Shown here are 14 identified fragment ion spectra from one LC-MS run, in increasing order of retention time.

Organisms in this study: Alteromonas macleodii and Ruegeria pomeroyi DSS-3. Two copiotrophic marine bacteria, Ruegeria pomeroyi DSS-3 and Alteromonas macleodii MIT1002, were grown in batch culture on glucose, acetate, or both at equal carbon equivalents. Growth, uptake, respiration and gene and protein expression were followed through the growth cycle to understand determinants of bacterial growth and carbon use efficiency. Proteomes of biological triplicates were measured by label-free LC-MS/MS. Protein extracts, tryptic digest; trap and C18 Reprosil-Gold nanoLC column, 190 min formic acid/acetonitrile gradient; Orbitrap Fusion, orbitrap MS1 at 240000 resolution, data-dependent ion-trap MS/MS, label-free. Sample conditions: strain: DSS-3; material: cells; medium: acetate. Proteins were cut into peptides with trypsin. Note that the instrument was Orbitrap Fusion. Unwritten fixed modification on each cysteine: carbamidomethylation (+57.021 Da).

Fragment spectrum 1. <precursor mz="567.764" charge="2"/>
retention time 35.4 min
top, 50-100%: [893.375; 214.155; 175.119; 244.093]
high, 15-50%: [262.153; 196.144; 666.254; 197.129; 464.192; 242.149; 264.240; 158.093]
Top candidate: QIVQSDECR, almost certain, 99%
Modified residues: only the fixed ones | Elemental formula: C44H75N15O18S | Share of listed intensity explained: 62% | Cleavages seen: 4 of 8 | Order taken from the database: Q1-I2, V3-Q4, S5-D6, E7-C8
Labelled peaks:
m/z 158.093: y1-NH3
m/z 175.119: y1
m/z 214.155: a2
m/z 242.149: b2
m/z 464.192: y3
m/z 666.254: y5
m/z 893.375: y7

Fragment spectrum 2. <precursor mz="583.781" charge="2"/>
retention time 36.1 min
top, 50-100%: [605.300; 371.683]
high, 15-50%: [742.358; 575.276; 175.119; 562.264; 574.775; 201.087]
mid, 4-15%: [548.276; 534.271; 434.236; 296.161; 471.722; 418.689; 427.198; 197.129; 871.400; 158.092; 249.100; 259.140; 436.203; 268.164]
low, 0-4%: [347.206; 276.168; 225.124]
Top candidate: (pyro)-QIAEHGNSATR, almost certain, 99%
Modified residues: cyclisation to pyroglutamate on the N-terminus | Elemental formula: C47H75N17O18 | Share of listed intensity explained: 97% | Cleavages seen: 9 of 10 | Order taken from the database: Q1-I2
Labelled peaks:
m/z 158.092: y1-NH3
m/z 175.119: y1
m/z 197.129: a2
m/z 201.087: int. AE
m/z 225.124: b2
m/z 259.140: y2-NH3
m/z 268.164: a3
m/z 276.168: y2
m/z 296.161: b3
m/z 347.206: y3
m/z 371.683: y7^2
m/z 427.198: y8-H2O^2
m/z 434.236: y4
m/z 436.203: y8^2
m/z 471.722: y9^2
m/z 534.271: a5
m/z 548.276: y5
m/z 562.264: b5
m/z 574.775: p-H2O^2
m/z 575.276: p-H2O^2+i
m/z 605.300: y6
m/z 742.358: y7
m/z 871.400: y8

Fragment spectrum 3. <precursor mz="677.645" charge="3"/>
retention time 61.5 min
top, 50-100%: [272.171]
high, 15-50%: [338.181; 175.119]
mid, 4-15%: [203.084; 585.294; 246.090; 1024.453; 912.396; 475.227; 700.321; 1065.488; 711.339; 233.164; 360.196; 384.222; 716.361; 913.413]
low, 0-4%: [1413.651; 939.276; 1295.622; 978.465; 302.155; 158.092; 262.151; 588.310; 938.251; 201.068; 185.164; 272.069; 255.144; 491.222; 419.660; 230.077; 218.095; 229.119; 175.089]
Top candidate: MNTGFANPSAKPDDPTDPR, highly likely, 90%
Modified residues: none | Elemental formula: C85H131N25O31S | Share of listed intensity explained: 56% | Cleavages seen: 7 of 18 | Order taken from the database: M1-N2, T3-N7, P8-K11, P12-D13, P15-D17
Labelled peaks:
m/z 158.092: y1-NH3
m/z 175.119: y1
m/z 218.095: a2
m/z 246.090: b2
m/z 255.144: y2-NH3
m/z 272.171: y2
m/z 384.222: int. PSAK
m/z 585.294: y5
m/z 700.321: y6
m/z 912.396: y8
m/z 1295.622: y12

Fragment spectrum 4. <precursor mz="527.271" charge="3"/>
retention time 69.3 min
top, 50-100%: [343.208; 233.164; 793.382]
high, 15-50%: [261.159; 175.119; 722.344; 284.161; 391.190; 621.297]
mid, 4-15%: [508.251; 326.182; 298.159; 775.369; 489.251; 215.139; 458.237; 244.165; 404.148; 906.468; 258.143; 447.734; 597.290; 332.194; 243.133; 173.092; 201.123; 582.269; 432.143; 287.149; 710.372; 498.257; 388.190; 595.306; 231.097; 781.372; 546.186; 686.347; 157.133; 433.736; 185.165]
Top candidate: FRPGHADITYFQK, highly likely, 90%
Modified residues: none | Elemental formula: C74H106N20O19 | Share of listed intensity explained: 12% | Cleavages seen: 4 of 12 | Order taken from the database: F1-H5, A6-D7, Y10-K13
Labelled peaks:
m/z 258.143: y2-NH3
m/z 287.149: b2-NH3
m/z 298.159: b5^2
m/z 391.190: b7^2
m/z 447.734: b8^2
m/z 489.251: b9-H2O^2
m/z 498.257: b9^2
m/z 595.306: b5
m/z 686.347: y5
m/z 781.372: b7

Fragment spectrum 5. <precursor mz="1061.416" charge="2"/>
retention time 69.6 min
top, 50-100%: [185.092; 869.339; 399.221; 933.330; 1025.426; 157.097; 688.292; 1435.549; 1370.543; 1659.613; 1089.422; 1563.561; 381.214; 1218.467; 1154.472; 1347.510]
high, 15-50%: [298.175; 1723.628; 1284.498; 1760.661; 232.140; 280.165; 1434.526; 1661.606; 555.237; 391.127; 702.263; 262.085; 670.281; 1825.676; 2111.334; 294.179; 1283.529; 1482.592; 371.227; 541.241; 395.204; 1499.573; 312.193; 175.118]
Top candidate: SPLTCESEEGVCAM(ox)CYGR, almost certain, 99%
Modified residues: oxidation on M14 | Elemental formula: C83H132N24O33S4 | Share of listed intensity explained: 86% | Cleavages seen: 14 of 17 | Order taken from the database: S1-P2, G10-V11, C12-A13
Labelled peaks:
m/z 157.097: a2
m/z 175.118: y1
m/z 185.092: b2
m/z 232.140: y2
m/z 262.085: int. TC
m/z 280.165: b3-H2O
m/z 294.179: int. PLT-H2O
m/z 298.175: b3
m/z 312.193: int. PLT
m/z 371.227: a4
m/z 381.214: b4-H2O
m/z 391.127: int. TCE
m/z 395.204: y3
m/z 399.221: b4
m/z 541.241: b5-H2O
m/z 555.237: y4
m/z 670.281: b6-H2O
m/z 688.292: b6
m/z 702.263: y5
m/z 869.339: y7-CH4SO
m/z 933.330: y7
m/z 1025.426: y9-CH4SO
m/z 1089.422: y9
m/z 1154.472: y10-CH4SO
m/z 1218.467: y10
m/z 1347.510: y11
m/z 1370.543: y12-CH4SO
m/z 1434.526: y12
m/z 1563.561: y13
m/z 1659.613: y14-CH4SO
m/z 1723.628: y14
m/z 1760.661: y15-CH4SO

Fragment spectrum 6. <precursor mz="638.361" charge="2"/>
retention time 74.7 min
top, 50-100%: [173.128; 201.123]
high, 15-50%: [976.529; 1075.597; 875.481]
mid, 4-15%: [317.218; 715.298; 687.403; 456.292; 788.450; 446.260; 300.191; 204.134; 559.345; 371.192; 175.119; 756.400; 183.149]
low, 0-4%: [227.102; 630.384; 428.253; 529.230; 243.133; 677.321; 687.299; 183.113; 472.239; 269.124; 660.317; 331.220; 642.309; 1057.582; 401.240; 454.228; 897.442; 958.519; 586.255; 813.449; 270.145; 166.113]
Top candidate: TVVTSTGALELGK, almost certain, 99%
Modified residues: none | Elemental formula: C55H98N14O20 | Share of listed intensity explained: 82% | Cleavages seen: 10 of 12 | Order taken from the database: T1-V2, G12-K13
Labelled peaks:
m/z 173.128: a2
m/z 183.113: b2-H2O
m/z 201.123: b2
m/z 204.134: y2
m/z 243.133: int. LE
m/z 300.191: b3
m/z 317.218: y3
m/z 371.192: int. GALE
m/z 401.240: b4
m/z 428.253: y4-H2O
m/z 446.260: y4
m/z 559.345: y5
m/z 630.384: y6
m/z 687.403: y7
m/z 788.450: y8
m/z 875.481: y9
m/z 958.519: y10-H2O
m/z 976.529: y10
m/z 1057.582: y11-H2O
m/z 1075.597: y11

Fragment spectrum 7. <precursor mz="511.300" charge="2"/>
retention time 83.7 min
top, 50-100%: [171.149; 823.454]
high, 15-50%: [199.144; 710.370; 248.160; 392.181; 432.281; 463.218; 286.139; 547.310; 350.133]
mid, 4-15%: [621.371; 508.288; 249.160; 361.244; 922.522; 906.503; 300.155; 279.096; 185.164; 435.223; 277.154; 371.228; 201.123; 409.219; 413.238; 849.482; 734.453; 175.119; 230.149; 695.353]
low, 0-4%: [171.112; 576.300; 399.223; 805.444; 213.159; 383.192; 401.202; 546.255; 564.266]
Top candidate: VVLYDALTK, almost certain, 99%
Modified residues: none | Elemental formula: C48H80N10O14 | Share of listed intensity explained: 79% | Cleavages seen: 7 of 8 | Order taken from the database: T8-K9
Labelled peaks:
m/z 171.149: a2
m/z 185.164: int. VL-CO
m/z 199.144: b2
m/z 213.159: int. VL
m/z 230.149: y2-H2O
m/z 248.160: y2
m/z 249.160: int. LY-CO
m/z 277.154: int. LY
m/z 279.096: int. YD
m/z 300.155: int. DAL
m/z 350.133: int. YDA
m/z 361.244: y3
m/z 392.181: int. LYD
m/z 401.202: int. DALT
m/z 432.281: y4
m/z 463.218: int. LYDA
m/z 547.310: y5
m/z 710.370: y6
m/z 805.444: y7-H2O
m/z 823.454: y7
m/z 922.522: y8

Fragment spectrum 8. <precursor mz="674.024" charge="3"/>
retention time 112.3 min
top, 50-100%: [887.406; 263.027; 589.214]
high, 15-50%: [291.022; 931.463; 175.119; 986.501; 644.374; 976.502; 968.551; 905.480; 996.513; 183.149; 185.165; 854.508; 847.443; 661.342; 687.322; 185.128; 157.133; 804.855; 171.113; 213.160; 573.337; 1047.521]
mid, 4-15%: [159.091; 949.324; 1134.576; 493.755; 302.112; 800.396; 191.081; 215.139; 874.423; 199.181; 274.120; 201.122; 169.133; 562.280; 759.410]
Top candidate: ALAAEGSAAFYGGPIAADIVR, highly likely, 90%
Modified residues: none | Elemental formula: C91H142N24O28 | Share of listed intensity explained: 18% | Cleavages seen: 6 of 20 | Order taken from the database: A1-L2, A3-Y11, P14-I15, A17-V20
Labelled peaks:
m/z 157.133: a2
m/z 175.119: y1
m/z 185.128: b2
m/z 573.337: y5
m/z 644.374: y6
m/z 854.508: y8
m/z 968.551: y10
Another precursor seems to contribute: DWAESVVANMAR [z=2] - b2 302.112, y5 562.280, y6 661.342, y8 847.443, y10 1047.521

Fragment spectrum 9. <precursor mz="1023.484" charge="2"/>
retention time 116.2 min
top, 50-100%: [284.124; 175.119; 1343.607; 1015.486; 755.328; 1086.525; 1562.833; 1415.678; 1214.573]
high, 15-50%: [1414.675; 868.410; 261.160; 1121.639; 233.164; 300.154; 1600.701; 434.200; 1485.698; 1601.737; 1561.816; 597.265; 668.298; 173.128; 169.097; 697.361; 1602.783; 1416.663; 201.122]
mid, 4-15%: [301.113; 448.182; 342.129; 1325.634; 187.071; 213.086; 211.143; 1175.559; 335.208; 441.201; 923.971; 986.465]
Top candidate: LFGQDAAEQAFLSAYGSDR, almost certain, 99%
Modified residues: none | Elemental formula: C90H132N24O31 | Share of listed intensity explained: 64% | Cleavages seen: 14 of 18 | Order taken from the database: L1-F2, G3-Q4, G16-D18
Labelled peaks:
m/z 173.128: int. LS-CO
m/z 175.119: y1
m/z 187.071: int. DA
m/z 201.122: int. LS
m/z 233.164: a2
m/z 261.160: b2
m/z 301.113: int. GQD
m/z 434.200: y4
m/z 448.182: int. FGQD
m/z 597.265: y5
m/z 668.298: y6
m/z 755.328: y7
m/z 868.410: y8
m/z 1015.486: y9
m/z 1086.525: y10
m/z 1214.573: y11
m/z 1325.634: y12-H2O
m/z 1343.607: y12
m/z 1414.675: y13
m/z 1415.678: y13+i
m/z 1485.698: y14
m/z 1600.701: y15

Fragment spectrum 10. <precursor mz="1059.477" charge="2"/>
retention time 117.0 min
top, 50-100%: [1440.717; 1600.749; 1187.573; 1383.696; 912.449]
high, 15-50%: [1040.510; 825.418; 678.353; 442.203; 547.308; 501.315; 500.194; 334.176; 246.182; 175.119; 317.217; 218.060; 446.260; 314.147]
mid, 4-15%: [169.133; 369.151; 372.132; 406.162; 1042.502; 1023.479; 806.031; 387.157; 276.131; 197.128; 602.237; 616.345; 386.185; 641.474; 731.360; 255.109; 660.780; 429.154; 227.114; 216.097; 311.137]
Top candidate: GASGGGMCGPVFQSFMTEAVK, almost certain, 99%
Modified residues: only the fixed ones | Elemental formula: C90H140N24O29S3 | Share of listed intensity explained: 72% | Cleavages seen: 14 of 20 | Order taken from the database: G1-S3, P10-V11, V20-K21
Labelled peaks:
m/z 169.133: int. PV-CO
m/z 197.128: int. PV
m/z 216.097: b3
m/z 218.060: int. CG
m/z 246.182: y2
m/z 255.109: b4-H2O
m/z 276.131: int. FQ
m/z 317.217: y3
m/z 369.151: b6-H2O
m/z 387.157: b6
m/z 446.260: y4
m/z 500.194: b7-H2O
m/z 547.308: y5
m/z 678.353: y6
m/z 825.418: y7
m/z 912.449: y8
m/z 1023.479: y9-NH3
m/z 1040.510: y9
m/z 1187.573: y10
m/z 1383.696: y12
m/z 1440.717: y13
m/z 1600.749: y14

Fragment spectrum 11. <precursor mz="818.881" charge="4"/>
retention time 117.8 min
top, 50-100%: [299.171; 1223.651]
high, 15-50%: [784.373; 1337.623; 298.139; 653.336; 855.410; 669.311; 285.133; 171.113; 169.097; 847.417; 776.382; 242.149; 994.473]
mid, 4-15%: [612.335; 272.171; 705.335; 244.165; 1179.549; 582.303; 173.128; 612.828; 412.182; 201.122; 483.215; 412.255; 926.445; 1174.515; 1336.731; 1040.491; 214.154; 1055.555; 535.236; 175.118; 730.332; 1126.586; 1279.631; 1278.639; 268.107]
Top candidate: LSNGFNVLHPMGFDAFGMPAENAAMASGGHPK, highly likely, 90%
Modified residues: none | Elemental formula: C144H214N40O42S3 | Share of listed intensity explained: 33% | Cleavages seen: 9 of 31 | Order taken from the database: L1-S2, N3-M18, P19-E21, S27-H30, P31-K32
Labelled peaks:
m/z 173.128: a2
m/z 201.122: b2
m/z 244.165: y2
m/z 298.139: b3-NH3
m/z 412.182: int. PAEN
m/z 483.215: int. PAENA
m/z 582.303: y6
m/z 653.336: y7
m/z 669.311: y14^2
m/z 784.373: y8
m/z 855.410: y9
m/z 926.445: y10
m/z 1040.491: y11
m/z 1337.623: y14
Another precursor seems to contribute: FHPAYNGNCLVNAFAAGLADSDK [z=3] - b2 285.133, y5 535.236, y7 705.335, b6 730.332, y9 847.417, y10 994.473

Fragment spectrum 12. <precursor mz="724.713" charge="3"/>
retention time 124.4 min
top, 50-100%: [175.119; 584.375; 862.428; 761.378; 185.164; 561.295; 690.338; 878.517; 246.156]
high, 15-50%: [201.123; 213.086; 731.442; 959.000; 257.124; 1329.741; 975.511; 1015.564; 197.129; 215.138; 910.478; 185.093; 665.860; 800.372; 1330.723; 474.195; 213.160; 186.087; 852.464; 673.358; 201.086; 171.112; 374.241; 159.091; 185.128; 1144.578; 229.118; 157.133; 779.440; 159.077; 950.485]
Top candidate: AANPDFNITNVHFFPLGGIK, highly likely, 90%
Modified residues: none | Elemental formula: C102H150N26O27 | Share of listed intensity explained: 25% | Cleavages seen: 8 of 19 | Order taken from the database: A1-N3, P4-D5, F6-I8, T9-V11, P15-L16, G17-K20
Labelled peaks:
m/z 257.124: b3
m/z 374.241: y4
m/z 474.195: int. NPDF
m/z 584.375: y6
m/z 731.442: y7
m/z 852.464: y15^2
m/z 878.517: y8
m/z 1015.564: y9
m/z 1329.741: y12

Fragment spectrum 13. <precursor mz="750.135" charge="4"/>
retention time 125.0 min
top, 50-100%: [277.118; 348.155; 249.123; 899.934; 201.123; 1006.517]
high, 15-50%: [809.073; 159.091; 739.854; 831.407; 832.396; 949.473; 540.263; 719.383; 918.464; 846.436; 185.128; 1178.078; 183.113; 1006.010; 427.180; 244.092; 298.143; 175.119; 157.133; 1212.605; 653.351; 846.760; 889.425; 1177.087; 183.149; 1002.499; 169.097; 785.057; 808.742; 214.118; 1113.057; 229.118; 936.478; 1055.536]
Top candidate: FEALLAGADVLVHGYRPGALDALCSPER, highly likely, 90%
Modified residues: only the fixed ones | Elemental formula: C133H209N37O40S | Share of listed intensity explained: 66% | Cleavages seen: 13 of 27 | Order taken from the database: F1-E2, G7-A8, G14-D21, A22-E27
Labelled peaks:
m/z 157.133: int. AL-CO
m/z 175.119: y1
m/z 185.128: int. AL
m/z 201.123: int. LD-CO
m/z 229.118: int. LD
m/z 244.092: int. GAD
m/z 249.123: a2
m/z 277.118: b2
m/z 348.155: b3
m/z 785.057: y22^3
m/z 808.742: y23^3
m/z 809.073: y23^3+i
m/z 831.407: y15^2
m/z 832.396: y7
m/z 846.436: y24^3
m/z 899.934: y16^2
m/z 949.473: y17^2
m/z 1006.010: y18^2
m/z 1006.517: y18^2+i
m/z 1055.536: y19^2
m/z 1113.057: y20^2
m/z 1177.087: y22^2
m/z 1212.605: y23^2

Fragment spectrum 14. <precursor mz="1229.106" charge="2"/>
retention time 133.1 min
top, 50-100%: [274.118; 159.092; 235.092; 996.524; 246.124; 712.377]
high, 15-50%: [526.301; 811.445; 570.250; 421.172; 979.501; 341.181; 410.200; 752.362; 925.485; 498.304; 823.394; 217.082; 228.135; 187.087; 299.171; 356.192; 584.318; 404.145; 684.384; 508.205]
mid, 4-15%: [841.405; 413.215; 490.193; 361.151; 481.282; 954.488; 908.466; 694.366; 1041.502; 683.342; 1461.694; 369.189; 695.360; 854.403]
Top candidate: AGVQGLWVNAPTAANDLSAISWSE, highly likely, 90%
Modified residues: none | Elemental formula: C109H165N29O36 | Share of listed intensity explained: 80% | Cleavages seen: 11 of 23 | Order taken from the database: A1-V3, P11-I20, S23-E24
Labelled peaks:
m/z 159.092: imm W
m/z 217.082: y2-H2O
m/z 228.135: b3
m/z 235.092: y2
m/z 246.124: int. SW-CO
m/z 274.118: int. SW
m/z 299.171: int. QGL
m/z 341.181: int. APTA
m/z 356.192: b4
m/z 361.151: int. SWS
m/z 413.215: b5
m/z 421.172: y3
m/z 490.193: y4-H2O
m/z 498.304: a6
m/z 508.205: y4
m/z 526.301: b6
m/z 570.250: int. PTAAND
m/z 684.384: a7
m/z 694.366: b7-H2O
m/z 695.360: b7-NH3
m/z 712.377: b7
m/z 811.445: b8
m/z 908.466: b9-NH3
m/z 925.485: b9
m/z 979.501: b10-NH3
m/z 996.524: b10
m/z 1461.694: y14